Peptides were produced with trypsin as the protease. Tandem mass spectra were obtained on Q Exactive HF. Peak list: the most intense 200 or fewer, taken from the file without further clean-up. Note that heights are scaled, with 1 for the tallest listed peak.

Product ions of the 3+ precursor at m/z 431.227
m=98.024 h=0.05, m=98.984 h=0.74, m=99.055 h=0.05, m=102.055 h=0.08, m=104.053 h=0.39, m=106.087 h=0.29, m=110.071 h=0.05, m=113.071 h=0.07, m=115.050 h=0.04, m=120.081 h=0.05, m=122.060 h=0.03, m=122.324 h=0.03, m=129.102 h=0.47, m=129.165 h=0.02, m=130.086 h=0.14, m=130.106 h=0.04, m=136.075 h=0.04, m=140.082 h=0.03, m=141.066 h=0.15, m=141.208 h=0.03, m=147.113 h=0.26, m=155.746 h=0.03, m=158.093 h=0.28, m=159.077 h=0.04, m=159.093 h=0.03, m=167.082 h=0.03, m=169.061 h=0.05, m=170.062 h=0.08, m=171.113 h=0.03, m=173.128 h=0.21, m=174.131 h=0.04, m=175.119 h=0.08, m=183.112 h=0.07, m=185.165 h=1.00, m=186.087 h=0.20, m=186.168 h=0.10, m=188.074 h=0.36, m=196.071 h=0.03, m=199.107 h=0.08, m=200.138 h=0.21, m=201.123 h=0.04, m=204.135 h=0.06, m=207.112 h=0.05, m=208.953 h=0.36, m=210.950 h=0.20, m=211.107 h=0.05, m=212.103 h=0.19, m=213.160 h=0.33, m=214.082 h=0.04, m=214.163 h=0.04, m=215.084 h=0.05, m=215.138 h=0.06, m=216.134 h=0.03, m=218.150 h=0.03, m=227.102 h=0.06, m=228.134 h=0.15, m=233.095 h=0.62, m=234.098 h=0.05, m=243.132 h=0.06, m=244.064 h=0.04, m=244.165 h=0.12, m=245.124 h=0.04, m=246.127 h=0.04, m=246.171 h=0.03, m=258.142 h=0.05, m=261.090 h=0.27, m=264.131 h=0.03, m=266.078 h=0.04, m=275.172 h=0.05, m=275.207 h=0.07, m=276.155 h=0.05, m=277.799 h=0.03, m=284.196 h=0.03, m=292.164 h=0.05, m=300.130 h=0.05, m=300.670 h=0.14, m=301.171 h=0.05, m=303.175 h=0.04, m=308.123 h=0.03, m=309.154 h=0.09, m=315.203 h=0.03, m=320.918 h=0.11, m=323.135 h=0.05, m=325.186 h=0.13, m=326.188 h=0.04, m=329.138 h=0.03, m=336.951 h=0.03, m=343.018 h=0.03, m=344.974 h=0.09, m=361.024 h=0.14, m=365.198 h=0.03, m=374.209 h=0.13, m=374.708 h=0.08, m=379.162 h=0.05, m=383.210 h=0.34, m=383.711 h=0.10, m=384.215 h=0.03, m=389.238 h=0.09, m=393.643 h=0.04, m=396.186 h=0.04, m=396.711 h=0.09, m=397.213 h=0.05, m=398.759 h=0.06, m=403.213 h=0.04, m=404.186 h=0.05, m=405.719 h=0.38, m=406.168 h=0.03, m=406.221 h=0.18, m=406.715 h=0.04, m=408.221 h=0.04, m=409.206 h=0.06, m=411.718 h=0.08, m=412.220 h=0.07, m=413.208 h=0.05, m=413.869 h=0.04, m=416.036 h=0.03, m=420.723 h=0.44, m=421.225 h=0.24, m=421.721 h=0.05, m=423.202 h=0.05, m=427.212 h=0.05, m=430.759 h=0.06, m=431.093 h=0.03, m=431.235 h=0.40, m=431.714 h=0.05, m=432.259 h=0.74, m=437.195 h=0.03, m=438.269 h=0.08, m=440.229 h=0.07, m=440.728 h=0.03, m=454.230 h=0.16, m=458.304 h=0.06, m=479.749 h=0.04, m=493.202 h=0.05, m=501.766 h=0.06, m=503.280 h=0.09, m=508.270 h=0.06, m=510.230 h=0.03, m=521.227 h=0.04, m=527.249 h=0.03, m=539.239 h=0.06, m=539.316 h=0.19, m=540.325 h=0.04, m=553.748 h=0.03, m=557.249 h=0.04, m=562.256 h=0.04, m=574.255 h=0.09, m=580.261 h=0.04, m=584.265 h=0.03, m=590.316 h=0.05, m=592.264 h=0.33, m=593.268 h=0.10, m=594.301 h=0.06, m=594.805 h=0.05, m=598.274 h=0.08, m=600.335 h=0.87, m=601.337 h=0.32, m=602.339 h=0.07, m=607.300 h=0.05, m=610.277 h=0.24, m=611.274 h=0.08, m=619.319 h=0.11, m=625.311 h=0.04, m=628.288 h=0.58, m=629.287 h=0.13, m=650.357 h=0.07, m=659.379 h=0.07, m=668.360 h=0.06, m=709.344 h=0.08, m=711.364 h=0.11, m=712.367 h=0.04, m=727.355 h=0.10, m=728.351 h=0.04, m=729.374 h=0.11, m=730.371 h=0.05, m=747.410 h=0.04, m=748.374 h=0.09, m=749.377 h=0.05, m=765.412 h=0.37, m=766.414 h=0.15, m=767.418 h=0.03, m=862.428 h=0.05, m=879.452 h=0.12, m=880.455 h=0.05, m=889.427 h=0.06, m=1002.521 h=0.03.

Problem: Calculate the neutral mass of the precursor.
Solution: That works out to 1290.659 Da: (m/z − 1.00728) × 3.

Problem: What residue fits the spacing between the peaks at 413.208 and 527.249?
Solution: Observed 114.041, residue mass 114.043, matched to asparagine (N).

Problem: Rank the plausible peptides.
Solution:
1) NANLNPETYKK	0.99

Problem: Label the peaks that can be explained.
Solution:
147.113 → y(1)
275.207 → y(2)
438.269 → y(3)
539.316 → y(4)
668.360 → y(5)
765.412 → y(6)
383.210 → y(6)²⁺
879.452 → y(7)
440.229 → y(7)²⁺
186.087 → b(2)
300.130 → b(3)
413.208 → b(4)
527.249 → b(5)
129.102 → y(1)-H2O
130.086 → y(1)-NH3
650.357 → y(5)-H2O
747.410 → y(6)-H2O
748.374 → y(6)-NH3
374.209 → y(6)-H2O²⁺
862.428 → y(7)-NH3
169.061 → b(2)-NH3
396.186 → b(4)-NH3
510.230 → b(5)-NH3
158.093 → a(2)
102.055 → immonium E
136.075 → immonium Y
130.106 → y(1)-H2O isotope
374.708 → y(6)-H2O²⁺ isotope
383.711 → y(6)²⁺ isotope
384.215 → y(6)²⁺ 2nd isotope
440.728 → y(7)²⁺ isotope
540.325 → y(4) isotope
749.377 → y(6)-NH3 isotope
766.414 → y(6) isotope
767.418 → y(6) 2nd isotope
880.455 → y(7) isotope
Further peaks fit a co-eluting peptide: MEPNIEK, 2+, precursor 430.71. Ions: b(2) 261.090, y(2) 276.155, y(3) 389.238, y(4) 503.280, y(5) 600.335, y(6) 729.374